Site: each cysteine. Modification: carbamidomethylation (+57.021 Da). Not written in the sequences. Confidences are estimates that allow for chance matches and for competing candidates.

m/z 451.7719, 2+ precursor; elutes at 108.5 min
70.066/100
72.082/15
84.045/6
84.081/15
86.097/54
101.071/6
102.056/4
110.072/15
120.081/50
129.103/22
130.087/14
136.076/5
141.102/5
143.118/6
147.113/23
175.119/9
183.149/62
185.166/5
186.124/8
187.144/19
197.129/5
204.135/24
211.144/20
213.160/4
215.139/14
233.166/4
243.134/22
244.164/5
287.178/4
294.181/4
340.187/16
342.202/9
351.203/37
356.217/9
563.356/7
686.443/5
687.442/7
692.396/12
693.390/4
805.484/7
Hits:
1. PLEIVFGK (confidence 99%)
Mods: none
Cleavages seen: 6 of 7
Source protein: AIP/AIPL N-terminal FKBP-type PPIase domain-containing protein (aipr-1, Q18888)
Residues: 71-78
Taxon: Caenorhabditis elegans
Stretches of unproven order: I4-V5
What each peak is: immonium P 70.066; immonium V 72.082; immonium E-H2O 84.045; immonium K-NH3 84.081; immonium L/I 86.097; immonium E 102.056; immonium F 120.081; y1-H2O 129.103; y1-NH3 130.087; y1 147.113; a2 183.149; internal-IV-CO 185.166; y2-H2O 186.124; y2 204.135; b2 211.144; internal-IV 213.160; internal-LE-CO 215.139; internal-LE 243.134; b3 340.187; internal-EIV 342.202; y3 351.203; internal-LEI 356.217; y5 563.356; y6 692.396; y7 805.484

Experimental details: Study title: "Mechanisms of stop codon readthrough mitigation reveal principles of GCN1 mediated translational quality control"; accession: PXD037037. The study's record names Caenorhabditis elegans and Homo sapiens. Proteins were proteolysed with trypsin. Note that the data were acquired on Q Exactive HF with HCD fragmentation.